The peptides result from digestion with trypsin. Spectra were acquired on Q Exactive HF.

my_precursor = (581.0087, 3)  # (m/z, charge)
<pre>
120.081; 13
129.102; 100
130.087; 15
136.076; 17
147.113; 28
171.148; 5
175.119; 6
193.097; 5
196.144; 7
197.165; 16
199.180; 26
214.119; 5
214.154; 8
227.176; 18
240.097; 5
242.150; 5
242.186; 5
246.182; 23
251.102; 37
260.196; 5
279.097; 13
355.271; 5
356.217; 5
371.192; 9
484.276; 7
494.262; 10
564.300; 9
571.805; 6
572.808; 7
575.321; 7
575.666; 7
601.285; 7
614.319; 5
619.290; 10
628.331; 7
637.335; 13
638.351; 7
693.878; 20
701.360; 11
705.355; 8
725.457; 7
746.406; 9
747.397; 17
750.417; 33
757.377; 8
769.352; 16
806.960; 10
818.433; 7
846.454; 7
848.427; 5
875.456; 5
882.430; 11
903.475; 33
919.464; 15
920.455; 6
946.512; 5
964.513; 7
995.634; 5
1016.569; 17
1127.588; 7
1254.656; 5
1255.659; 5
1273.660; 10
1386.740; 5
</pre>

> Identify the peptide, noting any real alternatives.
KIIIEQLGVKEDEVK 0.99

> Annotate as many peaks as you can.
129.102,y1-H2O
130.087,y1-NH3
147.113,y1
242.186,b2
246.182,y2
355.271,b3
356.217,internal IIE
371.192,internal IEQ
484.276,internal IIEQ
564.300,y10-NH3++
572.808,y10++
601.285,y5-H2O
619.290,y5
628.331,y11-H2O++
637.335,y11++
693.878,y12++
725.457,b6
750.417,y13++
806.960,y14++
846.454,y7
903.475,y8
1016.569,y9
1127.588,y10-NH3
1255.659,y11-H2O
1273.660,y11
1386.740,y12